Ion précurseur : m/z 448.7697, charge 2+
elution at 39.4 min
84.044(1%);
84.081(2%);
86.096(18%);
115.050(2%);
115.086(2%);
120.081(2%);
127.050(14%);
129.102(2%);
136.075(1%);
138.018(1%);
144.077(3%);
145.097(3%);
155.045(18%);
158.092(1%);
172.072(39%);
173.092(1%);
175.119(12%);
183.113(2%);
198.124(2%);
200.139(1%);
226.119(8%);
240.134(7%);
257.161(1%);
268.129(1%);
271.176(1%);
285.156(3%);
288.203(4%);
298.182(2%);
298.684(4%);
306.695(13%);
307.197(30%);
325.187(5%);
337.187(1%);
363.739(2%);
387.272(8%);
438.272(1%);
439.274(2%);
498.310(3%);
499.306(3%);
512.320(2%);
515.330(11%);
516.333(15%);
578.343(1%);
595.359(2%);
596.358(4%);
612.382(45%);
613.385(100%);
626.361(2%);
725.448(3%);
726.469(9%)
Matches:
- GNLPQVIR | confident, 99%
Modified residues: none
Theoretical neutral mass: 895.5240 Da
Explained intensity: 48%
Backbone bonds with an ion: 6 of 7
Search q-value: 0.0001
Neutral mass: 895.525 Da
Marked peaks:
84.044(1%) [Imm-Q-NH3];
84.081(2%) [none];
86.096(18%) [Imm-L/I];
115.050(2%) [none];
115.086(2%) [none];
120.081(2%) [none];
127.050(14%) [none];
129.102(2%) [none];
136.075(1%) [none];
138.018(1%) [none];
144.077(3%) [a2];
145.097(3%) [none];
155.045(18%) [b2-NH3];
158.092(1%) [y1-NH3];
172.072(39%) [b2];
173.092(1%) [none];
175.119(12%) [y1];
183.113(2%) [none];
198.124(2%) [internal PQ-CO];
200.139(1%) [none];
226.119(8%) [internal PQ];
240.134(7%) [none];
257.161(1%) [a3];
268.129(1%) [b3-NH3];
271.176(1%) [y2-NH3];
285.156(3%) [b3];
288.203(4%) [y2];
298.182(2%) [y5-NH3^2];
298.684(4%) [none];
306.695(13%) [y5^2];
307.197(30%) [none];
325.187(5%) [internal NLP];
337.187(1%) [none];
363.739(2%) [none];
387.272(8%) [y3];
438.272(1%) [internal LPQV];
439.274(2%) [none];
498.310(3%) [none];
499.306(3%) [none];
512.320(2%) [none];
515.330(11%) [y4];
516.333(15%) [none];
578.343(1%) [none];
595.359(2%) [y5-NH3];
596.358(4%) [none];
612.382(45%) [y5];
613.385(100%) [none];
626.361(2%) [none];
725.448(3%) [none];
726.469(9%) [none]

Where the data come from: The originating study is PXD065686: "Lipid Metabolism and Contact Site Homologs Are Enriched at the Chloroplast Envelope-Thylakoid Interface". Species sampled: Lathyrus oleraceus. The sample: material: chloroplast membrane fraction; extract: sucrose gradient membrane fraction, in-gel tryptic digest. Protease: trypsin. The spectra were recorded on Orbitrap Eclipse.